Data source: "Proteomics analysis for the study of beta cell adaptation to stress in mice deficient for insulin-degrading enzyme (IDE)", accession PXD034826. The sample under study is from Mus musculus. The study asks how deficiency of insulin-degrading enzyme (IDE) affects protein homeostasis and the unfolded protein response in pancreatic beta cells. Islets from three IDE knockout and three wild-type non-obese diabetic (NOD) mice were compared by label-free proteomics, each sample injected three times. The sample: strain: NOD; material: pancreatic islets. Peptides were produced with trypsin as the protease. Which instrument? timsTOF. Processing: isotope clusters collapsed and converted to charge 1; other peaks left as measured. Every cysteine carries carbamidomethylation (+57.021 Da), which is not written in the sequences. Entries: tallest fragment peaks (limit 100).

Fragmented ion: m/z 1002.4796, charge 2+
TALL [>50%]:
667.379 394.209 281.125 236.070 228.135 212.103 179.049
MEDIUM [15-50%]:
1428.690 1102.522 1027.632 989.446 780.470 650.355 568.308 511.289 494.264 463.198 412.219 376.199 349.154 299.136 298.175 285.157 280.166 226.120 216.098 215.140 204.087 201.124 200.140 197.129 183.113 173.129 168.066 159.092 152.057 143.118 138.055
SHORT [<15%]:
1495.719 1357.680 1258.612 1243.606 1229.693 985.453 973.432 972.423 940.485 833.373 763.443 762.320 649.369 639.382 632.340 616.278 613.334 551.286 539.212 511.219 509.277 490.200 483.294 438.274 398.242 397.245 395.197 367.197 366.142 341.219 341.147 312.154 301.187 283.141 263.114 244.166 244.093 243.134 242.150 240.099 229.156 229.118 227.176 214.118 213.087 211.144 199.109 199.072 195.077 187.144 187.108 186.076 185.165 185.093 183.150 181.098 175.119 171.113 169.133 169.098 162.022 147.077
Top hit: NPSIVGVLCTDSQGLNLGC
Assignment confidence: secure, 99%
PTMs: only the fixed ones | Calculated mass: 2002.9452 Da | Backbone bonds with an ion: 13 of 18 | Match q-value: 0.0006 | Taxon: Mus musculus | Residues the ladder does not order: N1-P2, C9-S12, Q13-G14
Assigned peaks: 143.118 [int GL-CO]; 171.113 [int GL]; 173.129 [int SI-CO]; 179.049 [y1]; 183.113 [int SI-H2O]; 185.093 [int PS]; 195.077 [b2-NH3]; 200.140 [int LN-CO]; 201.124 [int SI]; 212.103 [b2]; 216.098 [int SQ]; 228.135 [int LN]; 236.070 [y2]; 280.166 [int PSI-H2O]; 281.125 [b3-H2O]; 285.157 [int GLN]; 298.175 [int PSI]; 299.136 [b3]; 341.219 [int LNL]; 349.154 [y3]; 394.209 [b4-H2O]; 395.197 [b4-NH3]; 397.245 [int PSIV]; 398.242 [int GLNL]; 412.219 [b4]; 463.198 [y4]; 483.294 [a5]; 490.200 [int LCTD]; 494.264 [b5-NH3]; 511.289 [b5]; 551.286 [b6-NH3]; 568.308 [b6]; 616.278 [y6-NH3]; 639.382 [a7]; 649.369 [b7-H2O]; 650.355 [b7-NH3]; 667.379 [b7]; 763.443 [b8-NH3]; 780.470 [b8]; 1243.606 [b12]; 1428.690 [b14]